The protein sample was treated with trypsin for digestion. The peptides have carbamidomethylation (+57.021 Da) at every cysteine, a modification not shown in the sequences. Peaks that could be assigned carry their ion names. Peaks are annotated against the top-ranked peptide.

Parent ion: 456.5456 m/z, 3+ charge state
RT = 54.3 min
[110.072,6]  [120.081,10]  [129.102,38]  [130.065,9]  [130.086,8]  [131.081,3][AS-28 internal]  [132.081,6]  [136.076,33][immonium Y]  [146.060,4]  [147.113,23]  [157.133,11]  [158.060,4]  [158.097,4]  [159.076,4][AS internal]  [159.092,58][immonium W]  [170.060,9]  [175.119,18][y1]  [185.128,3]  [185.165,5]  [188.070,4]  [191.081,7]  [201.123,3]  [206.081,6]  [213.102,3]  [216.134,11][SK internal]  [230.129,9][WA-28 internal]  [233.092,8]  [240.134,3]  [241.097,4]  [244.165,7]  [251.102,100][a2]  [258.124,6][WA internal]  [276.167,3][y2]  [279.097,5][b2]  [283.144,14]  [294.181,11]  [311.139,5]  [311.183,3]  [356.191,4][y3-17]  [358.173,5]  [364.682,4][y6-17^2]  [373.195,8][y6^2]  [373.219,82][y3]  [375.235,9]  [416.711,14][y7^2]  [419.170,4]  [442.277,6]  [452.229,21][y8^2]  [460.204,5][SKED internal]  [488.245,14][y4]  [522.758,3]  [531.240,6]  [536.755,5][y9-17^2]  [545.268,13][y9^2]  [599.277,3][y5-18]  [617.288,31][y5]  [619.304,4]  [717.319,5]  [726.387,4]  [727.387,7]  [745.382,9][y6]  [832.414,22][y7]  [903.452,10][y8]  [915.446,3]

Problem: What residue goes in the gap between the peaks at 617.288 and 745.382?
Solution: The gap is 128.094, which matches lysine (K), residue mass 128.095.

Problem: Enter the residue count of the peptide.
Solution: The peptide has 11 residues.

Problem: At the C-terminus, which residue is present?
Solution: Arginine (R)

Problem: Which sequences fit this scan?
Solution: DYWASKEDPTR
Chance of being right: 99%

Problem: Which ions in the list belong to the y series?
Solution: y1, y2, y3, y4, y5, y6, y7, y8 and y9.

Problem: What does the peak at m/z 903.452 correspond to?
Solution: The peak at m/z 903.452 is the ion y8, which here means the last 8 residues (ASKEDPTR), charge 1+.

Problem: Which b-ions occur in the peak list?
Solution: b2.